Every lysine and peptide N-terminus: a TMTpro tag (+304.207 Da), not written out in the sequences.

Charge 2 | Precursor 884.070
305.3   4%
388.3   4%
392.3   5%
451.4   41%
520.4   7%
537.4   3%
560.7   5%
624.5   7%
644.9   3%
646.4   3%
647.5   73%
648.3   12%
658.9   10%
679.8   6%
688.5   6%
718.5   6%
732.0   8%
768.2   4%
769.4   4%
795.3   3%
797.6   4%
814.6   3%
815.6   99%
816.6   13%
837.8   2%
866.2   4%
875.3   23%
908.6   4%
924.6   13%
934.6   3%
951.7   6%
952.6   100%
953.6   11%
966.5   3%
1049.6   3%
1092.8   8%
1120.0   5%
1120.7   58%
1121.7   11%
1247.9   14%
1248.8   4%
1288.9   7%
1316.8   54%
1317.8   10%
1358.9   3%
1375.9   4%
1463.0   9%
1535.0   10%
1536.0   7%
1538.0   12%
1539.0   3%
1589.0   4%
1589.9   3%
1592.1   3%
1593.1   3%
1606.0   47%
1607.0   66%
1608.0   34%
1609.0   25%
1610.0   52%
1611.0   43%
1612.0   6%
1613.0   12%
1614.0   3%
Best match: SQKPAPVK (confidence 0.98)
Mods: only the fixed ones
Elemental formula: C62[13C]21H142N14[15N]6O20
Calculated monoisotopic mass: 1766.1236 Da
Share of listed intensity explained: 59%
Backbone bonds with an ion: 6 of 7
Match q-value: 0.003
Neutral mass: 1766.125 Da
Order taken from the database: P6-V7
Annotation: 451.4: y1 +K, 647.5: y3 +PV, 718.5: y4 +A, 815.6: y5 +P, 1247.9: y6 +K, 624.5: y6(2+), 1375.9: y7 +Q, 688.5: y7(2+), 392.3: b1 +S, 520.4: b2 +Q, 952.6: b3 +K, 1049.6: b4 +P, 1120.7: b5 +A, 1316.8: b7 +PV, 658.9: b7(2+), 797.6: y5-H2O, 1358.9: y7-NH3, 934.6: b3-H2O, 924.6: a3, 1092.8: a5, 1288.9: a7, 875.3: p-H2O(2+), 648.3: y3 isotope, 816.6: y5 isotope, 953.6: b3 isotope, 1121.7: b5 isotope, 1248.8: y6 isotope, 1317.8: b7 isotope

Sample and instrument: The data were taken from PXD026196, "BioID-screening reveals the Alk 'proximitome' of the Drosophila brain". The sample comes from Drosophila melanogaster. Recorded for this sample: material: larval brain; extract: streptavidin pull-down of biotinylated proteins. Protease for the digest: trypsin. Peptides were fragmented with CID and the spectra were recorded on Orbitrap Fusion Lumos. Fragment tolerance: 0.5 m/z.